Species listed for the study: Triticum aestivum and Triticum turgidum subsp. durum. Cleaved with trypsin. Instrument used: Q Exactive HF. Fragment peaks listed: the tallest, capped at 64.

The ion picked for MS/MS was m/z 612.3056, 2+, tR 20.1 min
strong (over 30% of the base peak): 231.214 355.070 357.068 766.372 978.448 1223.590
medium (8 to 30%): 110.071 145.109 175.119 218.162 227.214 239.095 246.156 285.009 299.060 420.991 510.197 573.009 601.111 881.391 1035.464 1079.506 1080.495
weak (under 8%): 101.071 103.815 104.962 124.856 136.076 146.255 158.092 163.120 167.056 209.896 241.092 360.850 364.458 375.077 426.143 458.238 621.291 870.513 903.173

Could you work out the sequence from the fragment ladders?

With a charge of 2+, the precursor at m/z 612.3056 amounts to 1222.597 Da as a neutral molecule.

Reading from the C-terminal end, the y series starts at water plus a proton (19.018):
y1 175.119: +156.101 = R
y ion 766.372: +591.253 = a gap that this step does not resolve
y ion 881.391: +115.019 = D
Intact peptide (MH+) less the final y ion: 342.21 = a gap (could be P + T, after taking off the terminal +144.10, in either order)

b ions read from the N-terminal end; the starting point is a proton (1.007):
b1 246.156: +245.149 = T with the terminal +144.10
b3 458.238: +212.082 = a gap (could be D + P, in either order)
b4 621.291: +163.053 = Y
b ion 978.448: +357.157 = a gap that this step does not resolve
MH+ less water exceeds the last b ion by 227.15, corresponding to a gap (could be A + R, or L/I + N, or Q + V, in either order)

Between the cleavages of b 246.156 and y 881.391, by the precursor mass: 97.06 = P
Between the cleavages of b 978.448 and y 175.119, by the precursor mass: 71.04 = A

Result: (+144.10)-TPDY[357.157 Da]AR, incomplete where a mass is shown.

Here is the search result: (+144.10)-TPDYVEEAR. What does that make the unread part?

357.157 Da is VEE, whose residues add up to 357.154.
Total: 1222.595 Da calculated, 1222.597 Da from the precursor.

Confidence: secure
Fragment annotation:
* 136.076 = immonium Y
* 145.109 = tag ion
* 158.092 = y1-NH3
* 175.119 = y1
* 218.162 = a1
* 246.156 = b1
* 458.238 = b3
* 621.291 = b4
* 766.372 = y6
* 881.391 = y7
* 978.448 = b7